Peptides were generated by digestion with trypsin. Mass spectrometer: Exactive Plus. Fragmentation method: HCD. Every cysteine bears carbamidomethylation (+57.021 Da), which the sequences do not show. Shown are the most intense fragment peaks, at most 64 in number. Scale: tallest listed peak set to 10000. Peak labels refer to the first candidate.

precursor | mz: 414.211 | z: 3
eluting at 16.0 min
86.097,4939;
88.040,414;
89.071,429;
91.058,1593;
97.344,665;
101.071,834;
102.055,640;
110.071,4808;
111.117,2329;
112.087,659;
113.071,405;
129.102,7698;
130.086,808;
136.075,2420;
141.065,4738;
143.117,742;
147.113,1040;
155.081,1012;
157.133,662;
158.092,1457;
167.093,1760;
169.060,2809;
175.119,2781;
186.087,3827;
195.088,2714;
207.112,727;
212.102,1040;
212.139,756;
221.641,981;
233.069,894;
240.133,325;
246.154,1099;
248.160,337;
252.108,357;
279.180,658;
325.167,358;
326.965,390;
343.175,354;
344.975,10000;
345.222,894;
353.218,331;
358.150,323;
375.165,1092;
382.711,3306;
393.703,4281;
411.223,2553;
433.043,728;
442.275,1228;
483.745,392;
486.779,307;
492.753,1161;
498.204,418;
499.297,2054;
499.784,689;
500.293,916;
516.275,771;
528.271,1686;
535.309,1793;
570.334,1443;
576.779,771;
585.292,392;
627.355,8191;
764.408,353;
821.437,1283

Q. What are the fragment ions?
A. 175.12 = y1, 246.15 = y2, 345.22 = y3, 442.28 = y4, 221.64 = y4(2+), 499.30 = y5, 570.33 = y6, 627.36 = y7, 764.41 = y8, 382.71 = y8(2+), 821.44 = y9, 411.22 = y9(2+), 492.75 = y10(2+), 528.27 = y11(2+), 585.29 = y12(2+), 186.09 = b2, 576.78 = y12-NH3(2+), 169.06 = b2-NH3, 158.09 = a2, 155.08 = GP internal, 167.09 = GH-CO internal, 195.09 = GH internal, 252.11 = GHG internal, 358.15 = YGH internal, 110.07 = H immonium, 112.09 = R-NH3 immonium, 136.08 = Y immonium

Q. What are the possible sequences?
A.
  ANAYGHGAGPVAR 0.99

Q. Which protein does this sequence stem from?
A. Alanine racemase (Moth_2167, Q2RGI3), residues 37 to 49; it is shared, with other genes numbering 2.

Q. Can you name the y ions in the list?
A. y1, y2, y3, y4, y5, y6, y7, y8, y9, y10, y11 and y12.